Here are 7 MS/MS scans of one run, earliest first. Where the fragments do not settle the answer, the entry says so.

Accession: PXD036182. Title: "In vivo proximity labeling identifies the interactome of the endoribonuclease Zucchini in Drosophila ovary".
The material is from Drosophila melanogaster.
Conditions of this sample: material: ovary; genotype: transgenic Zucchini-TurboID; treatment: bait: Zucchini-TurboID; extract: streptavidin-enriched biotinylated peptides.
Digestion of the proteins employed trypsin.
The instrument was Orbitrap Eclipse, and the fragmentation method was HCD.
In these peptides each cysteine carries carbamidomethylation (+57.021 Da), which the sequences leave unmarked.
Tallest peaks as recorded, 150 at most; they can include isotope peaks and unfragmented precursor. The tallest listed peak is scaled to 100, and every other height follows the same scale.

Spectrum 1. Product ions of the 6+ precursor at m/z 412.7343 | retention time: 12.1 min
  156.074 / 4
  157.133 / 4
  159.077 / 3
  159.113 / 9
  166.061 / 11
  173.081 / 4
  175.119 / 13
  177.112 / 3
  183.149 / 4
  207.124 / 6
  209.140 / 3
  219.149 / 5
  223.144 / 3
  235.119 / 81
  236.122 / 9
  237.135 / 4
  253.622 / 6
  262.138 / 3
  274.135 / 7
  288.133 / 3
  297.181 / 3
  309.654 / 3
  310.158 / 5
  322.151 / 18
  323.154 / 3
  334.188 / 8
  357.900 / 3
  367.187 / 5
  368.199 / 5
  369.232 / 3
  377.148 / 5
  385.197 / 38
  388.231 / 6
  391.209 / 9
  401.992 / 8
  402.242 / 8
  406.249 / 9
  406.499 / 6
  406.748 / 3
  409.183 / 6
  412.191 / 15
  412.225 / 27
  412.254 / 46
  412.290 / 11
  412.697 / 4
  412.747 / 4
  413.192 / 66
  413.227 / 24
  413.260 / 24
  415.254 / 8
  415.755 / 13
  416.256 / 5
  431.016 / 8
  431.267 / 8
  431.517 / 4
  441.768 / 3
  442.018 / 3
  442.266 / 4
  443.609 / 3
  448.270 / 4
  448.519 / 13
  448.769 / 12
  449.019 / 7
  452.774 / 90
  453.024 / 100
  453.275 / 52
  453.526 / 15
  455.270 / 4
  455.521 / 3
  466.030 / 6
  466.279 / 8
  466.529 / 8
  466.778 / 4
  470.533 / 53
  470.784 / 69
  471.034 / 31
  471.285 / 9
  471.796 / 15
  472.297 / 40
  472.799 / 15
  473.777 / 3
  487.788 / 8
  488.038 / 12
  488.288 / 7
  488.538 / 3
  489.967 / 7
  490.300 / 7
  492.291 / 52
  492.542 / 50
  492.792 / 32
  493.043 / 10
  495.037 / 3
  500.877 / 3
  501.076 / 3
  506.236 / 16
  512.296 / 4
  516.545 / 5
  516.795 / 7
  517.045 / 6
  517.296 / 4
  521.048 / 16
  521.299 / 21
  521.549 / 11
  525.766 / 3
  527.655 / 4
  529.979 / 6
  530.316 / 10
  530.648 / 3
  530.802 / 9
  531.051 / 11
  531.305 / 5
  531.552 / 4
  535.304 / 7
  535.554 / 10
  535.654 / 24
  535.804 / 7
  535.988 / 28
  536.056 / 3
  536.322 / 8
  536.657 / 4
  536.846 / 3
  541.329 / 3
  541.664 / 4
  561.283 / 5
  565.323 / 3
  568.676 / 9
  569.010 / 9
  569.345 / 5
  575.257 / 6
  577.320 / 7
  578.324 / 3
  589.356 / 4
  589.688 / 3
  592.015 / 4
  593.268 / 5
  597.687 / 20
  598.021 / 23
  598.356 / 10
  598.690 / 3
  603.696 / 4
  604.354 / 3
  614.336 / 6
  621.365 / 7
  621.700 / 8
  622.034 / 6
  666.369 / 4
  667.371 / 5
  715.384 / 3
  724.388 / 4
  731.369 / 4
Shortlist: no confident match

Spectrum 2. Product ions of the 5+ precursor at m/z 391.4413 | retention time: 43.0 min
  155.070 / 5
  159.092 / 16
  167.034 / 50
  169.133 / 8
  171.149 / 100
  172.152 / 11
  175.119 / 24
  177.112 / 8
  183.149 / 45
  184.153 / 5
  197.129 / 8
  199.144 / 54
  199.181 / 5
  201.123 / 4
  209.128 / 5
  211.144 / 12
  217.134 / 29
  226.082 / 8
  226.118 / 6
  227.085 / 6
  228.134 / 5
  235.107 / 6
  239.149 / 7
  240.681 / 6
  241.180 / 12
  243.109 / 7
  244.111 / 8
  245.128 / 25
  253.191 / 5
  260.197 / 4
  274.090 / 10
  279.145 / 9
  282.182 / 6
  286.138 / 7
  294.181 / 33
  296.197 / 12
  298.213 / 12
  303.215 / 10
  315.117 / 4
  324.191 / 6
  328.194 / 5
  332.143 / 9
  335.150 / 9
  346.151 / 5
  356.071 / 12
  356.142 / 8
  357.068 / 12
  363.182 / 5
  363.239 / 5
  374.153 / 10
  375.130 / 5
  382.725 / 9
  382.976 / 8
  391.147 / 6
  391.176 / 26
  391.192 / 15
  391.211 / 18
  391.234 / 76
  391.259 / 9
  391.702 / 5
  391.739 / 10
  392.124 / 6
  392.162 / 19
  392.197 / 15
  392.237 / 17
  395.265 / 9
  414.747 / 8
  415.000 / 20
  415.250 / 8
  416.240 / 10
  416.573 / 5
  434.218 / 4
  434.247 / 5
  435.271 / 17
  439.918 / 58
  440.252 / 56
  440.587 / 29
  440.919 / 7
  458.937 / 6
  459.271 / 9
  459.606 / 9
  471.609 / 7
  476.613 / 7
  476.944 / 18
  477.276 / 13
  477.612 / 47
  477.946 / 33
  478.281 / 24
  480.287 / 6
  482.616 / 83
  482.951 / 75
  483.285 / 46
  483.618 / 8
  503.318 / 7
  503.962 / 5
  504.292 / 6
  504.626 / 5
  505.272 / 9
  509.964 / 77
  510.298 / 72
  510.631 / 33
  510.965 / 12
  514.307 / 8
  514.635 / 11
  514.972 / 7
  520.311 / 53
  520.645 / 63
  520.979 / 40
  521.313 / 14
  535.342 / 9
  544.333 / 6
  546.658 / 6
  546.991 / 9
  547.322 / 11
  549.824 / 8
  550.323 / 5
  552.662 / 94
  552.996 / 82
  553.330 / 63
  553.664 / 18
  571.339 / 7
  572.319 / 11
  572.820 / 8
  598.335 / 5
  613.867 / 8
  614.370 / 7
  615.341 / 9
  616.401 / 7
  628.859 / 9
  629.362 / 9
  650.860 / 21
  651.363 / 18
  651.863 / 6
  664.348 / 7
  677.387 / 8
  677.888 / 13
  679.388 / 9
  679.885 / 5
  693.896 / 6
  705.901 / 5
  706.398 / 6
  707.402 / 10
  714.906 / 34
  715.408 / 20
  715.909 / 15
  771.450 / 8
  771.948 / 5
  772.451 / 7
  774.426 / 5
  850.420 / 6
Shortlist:
1) VVVPIAMRVLTLRSDRK, tentative, 50%
Interpreted peaks: 171.15 [a2], 172.15 [a2 isotope], 199.14 [b2], 282.18 [internal PIA], 296.20 [internal VVP], 298.21 [b3], 303.22 [y2], 395.27 [b4], 458.94 [y11^3], 459.27 [y11^3 isotope], 459.61 [y11^3 2nd isotope], 482.62 [y12^3], 482.95 [y12^3 isotope], 483.29 [y12^3 2nd isotope], 483.62 [y12^3 3rd isotope], 505.27 [y4], 520.31 [y13^3], 520.65 [y13^3 isotope], 520.98 [y13^3 2nd isotope], 521.31 [y13^3 3rd isotope], 544.33 [y9^2], 552.66 [y14^3], 553.00 [y14^3 isotope], 553.33 [y14^3 2nd isotope], 553.66 [y14^3 3rd isotope], 613.87 [y10-17^2], 614.37 [y10-17^2 isotope], 679.39 [y11-17^2], 679.89 [y11-17^2 isotope], 714.91 [y12-17^2], 715.41 [y12-17^2 isotope], 715.91 [y12-17^2 2nd isotope], 771.45 [y13-17^2], 771.95 [y13-17^2 isotope], 772.45 [y13-17^2 2nd isotope]

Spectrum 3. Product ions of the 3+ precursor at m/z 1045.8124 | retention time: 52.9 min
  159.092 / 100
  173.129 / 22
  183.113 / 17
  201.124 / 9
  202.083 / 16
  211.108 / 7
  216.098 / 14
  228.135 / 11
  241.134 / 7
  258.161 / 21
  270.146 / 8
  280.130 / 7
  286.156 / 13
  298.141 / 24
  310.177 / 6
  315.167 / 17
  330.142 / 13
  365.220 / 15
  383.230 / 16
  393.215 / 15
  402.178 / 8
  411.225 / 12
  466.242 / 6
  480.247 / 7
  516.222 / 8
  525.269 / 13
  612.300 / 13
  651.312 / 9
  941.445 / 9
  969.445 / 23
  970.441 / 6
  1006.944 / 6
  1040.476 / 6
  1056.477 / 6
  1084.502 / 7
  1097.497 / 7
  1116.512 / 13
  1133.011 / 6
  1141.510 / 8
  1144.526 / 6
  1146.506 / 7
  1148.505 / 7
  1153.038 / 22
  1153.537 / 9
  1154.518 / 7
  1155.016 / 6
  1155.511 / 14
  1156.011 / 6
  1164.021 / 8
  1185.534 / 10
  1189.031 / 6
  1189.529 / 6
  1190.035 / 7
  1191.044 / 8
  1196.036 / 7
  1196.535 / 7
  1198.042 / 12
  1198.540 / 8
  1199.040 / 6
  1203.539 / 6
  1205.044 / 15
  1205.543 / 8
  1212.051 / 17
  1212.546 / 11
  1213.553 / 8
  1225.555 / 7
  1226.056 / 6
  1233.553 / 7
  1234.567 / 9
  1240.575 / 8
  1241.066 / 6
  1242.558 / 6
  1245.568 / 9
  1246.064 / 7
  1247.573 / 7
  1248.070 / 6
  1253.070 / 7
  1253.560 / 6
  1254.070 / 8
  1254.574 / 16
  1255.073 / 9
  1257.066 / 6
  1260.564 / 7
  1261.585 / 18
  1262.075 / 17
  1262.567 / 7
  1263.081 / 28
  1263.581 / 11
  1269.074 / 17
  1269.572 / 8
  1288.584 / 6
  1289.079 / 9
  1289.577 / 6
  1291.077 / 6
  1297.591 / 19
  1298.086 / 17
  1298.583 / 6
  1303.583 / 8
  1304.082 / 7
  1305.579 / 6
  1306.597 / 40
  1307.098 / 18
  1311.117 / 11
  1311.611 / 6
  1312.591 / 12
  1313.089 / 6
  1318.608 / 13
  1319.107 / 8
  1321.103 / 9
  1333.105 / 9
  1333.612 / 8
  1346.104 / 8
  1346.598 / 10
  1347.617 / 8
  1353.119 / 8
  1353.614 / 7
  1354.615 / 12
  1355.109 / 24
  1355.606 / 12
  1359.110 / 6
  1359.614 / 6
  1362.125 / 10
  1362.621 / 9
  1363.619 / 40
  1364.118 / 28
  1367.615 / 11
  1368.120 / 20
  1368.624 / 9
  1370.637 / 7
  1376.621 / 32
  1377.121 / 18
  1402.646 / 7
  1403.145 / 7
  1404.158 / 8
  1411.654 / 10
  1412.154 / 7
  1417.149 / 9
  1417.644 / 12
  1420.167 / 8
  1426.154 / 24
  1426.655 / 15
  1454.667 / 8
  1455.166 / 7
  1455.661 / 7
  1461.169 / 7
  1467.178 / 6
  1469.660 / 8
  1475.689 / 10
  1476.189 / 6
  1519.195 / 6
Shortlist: no peptide assigned

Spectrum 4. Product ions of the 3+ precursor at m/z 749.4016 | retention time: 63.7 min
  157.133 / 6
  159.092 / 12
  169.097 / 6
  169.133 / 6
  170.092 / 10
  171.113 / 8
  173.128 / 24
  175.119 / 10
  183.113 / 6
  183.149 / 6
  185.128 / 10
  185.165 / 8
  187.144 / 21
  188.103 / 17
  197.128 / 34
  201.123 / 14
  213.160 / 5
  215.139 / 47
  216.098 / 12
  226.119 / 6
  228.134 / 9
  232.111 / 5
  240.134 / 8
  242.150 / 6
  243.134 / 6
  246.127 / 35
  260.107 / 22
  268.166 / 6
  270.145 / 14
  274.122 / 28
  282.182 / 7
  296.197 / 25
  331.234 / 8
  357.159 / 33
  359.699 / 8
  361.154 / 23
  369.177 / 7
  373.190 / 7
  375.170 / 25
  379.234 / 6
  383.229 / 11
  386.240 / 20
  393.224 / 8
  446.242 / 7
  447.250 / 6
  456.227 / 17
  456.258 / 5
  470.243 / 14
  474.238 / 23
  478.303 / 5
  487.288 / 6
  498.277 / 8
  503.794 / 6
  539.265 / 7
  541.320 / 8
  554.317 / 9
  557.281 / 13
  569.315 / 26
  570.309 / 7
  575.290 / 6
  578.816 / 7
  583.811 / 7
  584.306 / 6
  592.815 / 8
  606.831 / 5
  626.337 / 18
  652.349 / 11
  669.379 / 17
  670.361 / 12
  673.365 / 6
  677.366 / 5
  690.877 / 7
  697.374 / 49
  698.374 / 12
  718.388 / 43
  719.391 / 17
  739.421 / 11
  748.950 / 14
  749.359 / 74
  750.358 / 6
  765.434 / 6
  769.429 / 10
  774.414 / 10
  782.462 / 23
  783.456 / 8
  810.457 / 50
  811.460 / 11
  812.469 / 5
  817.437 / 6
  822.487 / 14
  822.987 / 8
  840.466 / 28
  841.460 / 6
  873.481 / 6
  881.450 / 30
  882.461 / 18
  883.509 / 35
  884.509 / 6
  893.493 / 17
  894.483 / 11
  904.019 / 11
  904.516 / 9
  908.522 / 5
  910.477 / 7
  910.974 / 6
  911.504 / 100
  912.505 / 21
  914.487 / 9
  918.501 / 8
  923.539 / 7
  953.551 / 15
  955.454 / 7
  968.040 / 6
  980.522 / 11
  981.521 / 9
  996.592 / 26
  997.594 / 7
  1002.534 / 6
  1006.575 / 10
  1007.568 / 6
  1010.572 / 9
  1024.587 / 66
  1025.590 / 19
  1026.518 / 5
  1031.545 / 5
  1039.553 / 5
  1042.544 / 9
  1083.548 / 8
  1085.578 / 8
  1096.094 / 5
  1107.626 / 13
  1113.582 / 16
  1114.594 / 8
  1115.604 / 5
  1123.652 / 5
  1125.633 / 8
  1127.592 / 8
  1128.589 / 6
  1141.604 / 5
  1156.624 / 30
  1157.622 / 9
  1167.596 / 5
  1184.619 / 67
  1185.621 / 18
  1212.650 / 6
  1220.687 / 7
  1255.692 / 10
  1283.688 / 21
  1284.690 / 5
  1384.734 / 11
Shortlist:
1) EIALWFNEKELVTWTPAAK, tentative, 40%
Interpreted peaks: 159.09 [W immonium], 201.12 [y2-17], 215.14 [a2], 243.13 [b2], 386.24 [y4], 487.29 [y5], 673.37 [y6], 774.41 [y7], 817.44 [y14^2], 873.48 [y8], 910.48 [y15^2], 910.97 [y15^2 isotope], 1002.53 [y17^2], 1113.58 [b9-18], 1114.59 [b9-18 isotope], 1115.60 [b9-18 2nd isotope]

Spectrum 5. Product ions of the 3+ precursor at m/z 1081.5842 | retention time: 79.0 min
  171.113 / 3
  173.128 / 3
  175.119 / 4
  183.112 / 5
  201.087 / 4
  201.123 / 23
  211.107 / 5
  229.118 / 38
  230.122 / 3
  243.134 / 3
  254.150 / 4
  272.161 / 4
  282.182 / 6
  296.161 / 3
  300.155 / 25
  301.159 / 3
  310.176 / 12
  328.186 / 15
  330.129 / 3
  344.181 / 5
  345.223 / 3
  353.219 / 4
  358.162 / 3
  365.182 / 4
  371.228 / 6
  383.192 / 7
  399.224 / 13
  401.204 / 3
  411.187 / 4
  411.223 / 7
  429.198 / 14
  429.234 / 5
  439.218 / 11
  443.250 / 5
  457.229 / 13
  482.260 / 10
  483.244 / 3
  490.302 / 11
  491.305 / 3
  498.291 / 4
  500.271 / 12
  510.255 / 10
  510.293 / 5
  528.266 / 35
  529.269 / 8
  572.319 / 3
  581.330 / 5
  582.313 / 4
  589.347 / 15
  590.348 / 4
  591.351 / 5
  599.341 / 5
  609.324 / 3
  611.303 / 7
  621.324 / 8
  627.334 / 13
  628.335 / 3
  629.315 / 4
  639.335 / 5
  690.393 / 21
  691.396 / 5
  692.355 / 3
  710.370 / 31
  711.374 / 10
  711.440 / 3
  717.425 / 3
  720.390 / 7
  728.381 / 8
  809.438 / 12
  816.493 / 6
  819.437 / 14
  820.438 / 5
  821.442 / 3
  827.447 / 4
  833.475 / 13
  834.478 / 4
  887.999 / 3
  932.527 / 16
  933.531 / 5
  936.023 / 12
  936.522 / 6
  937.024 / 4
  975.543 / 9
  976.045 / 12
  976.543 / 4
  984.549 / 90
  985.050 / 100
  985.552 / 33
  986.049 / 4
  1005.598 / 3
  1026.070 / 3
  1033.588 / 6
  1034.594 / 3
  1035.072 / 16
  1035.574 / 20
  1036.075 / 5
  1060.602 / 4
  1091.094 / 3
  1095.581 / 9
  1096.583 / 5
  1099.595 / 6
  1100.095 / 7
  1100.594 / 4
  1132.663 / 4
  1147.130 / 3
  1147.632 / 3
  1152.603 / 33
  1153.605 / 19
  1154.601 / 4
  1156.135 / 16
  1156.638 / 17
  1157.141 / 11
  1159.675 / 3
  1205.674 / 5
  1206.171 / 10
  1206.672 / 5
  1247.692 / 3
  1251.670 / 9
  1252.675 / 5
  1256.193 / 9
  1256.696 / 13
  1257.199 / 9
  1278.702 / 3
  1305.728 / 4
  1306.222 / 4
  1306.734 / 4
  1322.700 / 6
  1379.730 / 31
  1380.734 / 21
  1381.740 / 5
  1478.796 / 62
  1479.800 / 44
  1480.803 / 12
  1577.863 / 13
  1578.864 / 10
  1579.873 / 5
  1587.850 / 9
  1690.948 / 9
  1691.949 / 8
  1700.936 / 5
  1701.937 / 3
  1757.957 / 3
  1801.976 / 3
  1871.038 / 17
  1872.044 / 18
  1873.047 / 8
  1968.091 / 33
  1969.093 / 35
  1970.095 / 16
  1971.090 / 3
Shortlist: unknown

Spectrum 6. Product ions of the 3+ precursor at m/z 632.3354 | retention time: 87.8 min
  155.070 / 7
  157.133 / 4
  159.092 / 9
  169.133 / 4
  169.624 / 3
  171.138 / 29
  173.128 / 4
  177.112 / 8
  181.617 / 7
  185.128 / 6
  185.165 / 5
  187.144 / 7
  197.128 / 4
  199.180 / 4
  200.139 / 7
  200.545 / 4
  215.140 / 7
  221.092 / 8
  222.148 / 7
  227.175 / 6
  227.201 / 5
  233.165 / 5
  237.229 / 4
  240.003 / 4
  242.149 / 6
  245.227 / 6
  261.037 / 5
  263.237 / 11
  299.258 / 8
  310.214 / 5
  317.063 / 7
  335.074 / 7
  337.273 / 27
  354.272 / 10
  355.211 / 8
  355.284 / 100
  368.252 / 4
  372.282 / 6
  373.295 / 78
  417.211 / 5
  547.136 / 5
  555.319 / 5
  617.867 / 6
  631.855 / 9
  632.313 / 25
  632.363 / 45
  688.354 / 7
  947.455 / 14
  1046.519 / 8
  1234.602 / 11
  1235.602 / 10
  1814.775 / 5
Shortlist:
1) YGITLISTVMQFWHAK, good, 90%
Mods: none
Elemental formula: C90H135N21O22S
Calculated mass: 1893.9811 Da
Precursor mass error: +1.7 ppm
Protein match: Alpha-L-iduronidase (Idua, Q9VKJ8)
Interpreted peaks: 159.09 [W immonium], 200.14 [y2-18], 221.09 [b2], 355.21 [y3], 417.21 [b4-18], 688.35 [y5], 947.46 [y7], 1046.52 [y8], 1234.60 [y10], 1235.60 [y10 isotope]

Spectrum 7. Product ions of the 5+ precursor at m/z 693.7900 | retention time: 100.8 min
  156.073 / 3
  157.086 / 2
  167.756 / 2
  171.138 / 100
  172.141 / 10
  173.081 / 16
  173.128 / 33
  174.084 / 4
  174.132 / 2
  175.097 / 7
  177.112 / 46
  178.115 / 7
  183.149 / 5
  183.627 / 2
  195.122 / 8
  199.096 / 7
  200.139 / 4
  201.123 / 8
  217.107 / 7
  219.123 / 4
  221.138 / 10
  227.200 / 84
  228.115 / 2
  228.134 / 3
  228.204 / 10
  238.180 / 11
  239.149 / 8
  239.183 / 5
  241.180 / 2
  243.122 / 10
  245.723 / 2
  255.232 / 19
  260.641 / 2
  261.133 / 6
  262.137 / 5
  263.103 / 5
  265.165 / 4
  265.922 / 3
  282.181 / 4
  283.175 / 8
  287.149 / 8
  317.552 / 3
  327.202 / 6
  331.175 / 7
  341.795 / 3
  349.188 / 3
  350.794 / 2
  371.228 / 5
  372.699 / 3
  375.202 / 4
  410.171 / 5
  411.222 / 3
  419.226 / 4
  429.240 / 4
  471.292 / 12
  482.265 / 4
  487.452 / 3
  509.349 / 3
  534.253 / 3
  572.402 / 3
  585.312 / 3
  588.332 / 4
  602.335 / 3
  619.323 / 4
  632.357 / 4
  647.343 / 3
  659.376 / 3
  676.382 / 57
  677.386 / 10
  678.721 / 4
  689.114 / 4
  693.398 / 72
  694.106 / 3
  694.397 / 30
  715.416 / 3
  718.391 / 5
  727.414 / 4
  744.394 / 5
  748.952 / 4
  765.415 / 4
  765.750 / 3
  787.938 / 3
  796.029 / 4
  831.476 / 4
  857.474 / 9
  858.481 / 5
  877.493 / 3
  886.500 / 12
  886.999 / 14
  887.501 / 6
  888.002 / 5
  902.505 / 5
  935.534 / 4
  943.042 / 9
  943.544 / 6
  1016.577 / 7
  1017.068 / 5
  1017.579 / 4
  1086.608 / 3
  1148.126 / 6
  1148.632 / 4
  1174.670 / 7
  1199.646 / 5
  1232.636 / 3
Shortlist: unassigned